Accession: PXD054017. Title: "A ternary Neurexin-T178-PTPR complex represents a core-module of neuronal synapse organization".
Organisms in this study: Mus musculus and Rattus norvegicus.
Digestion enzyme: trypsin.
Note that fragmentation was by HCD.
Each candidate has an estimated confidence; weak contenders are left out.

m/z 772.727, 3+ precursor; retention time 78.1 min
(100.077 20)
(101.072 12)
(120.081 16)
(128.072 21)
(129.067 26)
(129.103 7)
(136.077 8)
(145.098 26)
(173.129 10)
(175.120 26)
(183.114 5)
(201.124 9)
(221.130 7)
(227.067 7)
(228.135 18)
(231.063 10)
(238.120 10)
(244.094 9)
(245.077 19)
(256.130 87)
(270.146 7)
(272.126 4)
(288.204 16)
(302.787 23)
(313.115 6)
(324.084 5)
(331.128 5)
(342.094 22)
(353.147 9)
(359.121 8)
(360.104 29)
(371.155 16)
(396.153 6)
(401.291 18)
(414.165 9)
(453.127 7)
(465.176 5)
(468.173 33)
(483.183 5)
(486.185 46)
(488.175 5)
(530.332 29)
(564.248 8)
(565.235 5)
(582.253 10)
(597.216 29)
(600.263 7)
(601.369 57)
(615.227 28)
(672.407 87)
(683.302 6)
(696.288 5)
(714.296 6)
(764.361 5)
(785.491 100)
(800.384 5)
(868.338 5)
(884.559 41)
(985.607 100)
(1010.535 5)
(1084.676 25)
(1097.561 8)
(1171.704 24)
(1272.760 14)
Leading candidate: [+27.9949]-VQDDEVGDGTTSVTVLAAELLR, likely
Peak labels:
ion	m/z
a1+	100.077
imm Q	101.072
b1+	128.072
VT-CO internal	173.129
y1+	175.120
VT-H2O internal	183.114
VT internal	201.124
DE-H2O internal	227.067
a2+	228.135
DD internal	231.063
b2-H2O+	238.120
QD internal	244.094
DE internal	245.077
b2+	256.130
VGD internal	272.126
y2+	288.204
GDGT internal	331.128
DDE-H2O internal	342.094
b3-H2O+	353.147
QDD internal	359.121
DDE internal	360.104
b3+	371.155
y3+	401.291
b4-H2O+	468.173
b4+	486.185
y4+	530.332
b5-H2O+	597.216
y5+	601.369
b5+	615.227
y6+	672.407
b6-H2O+	696.288
b6+	714.296
y7+	785.491
b8-H2O+	868.338
y8+	884.559
y9+	985.607
y10+	1084.676
y11+	1171.704
y12+	1272.760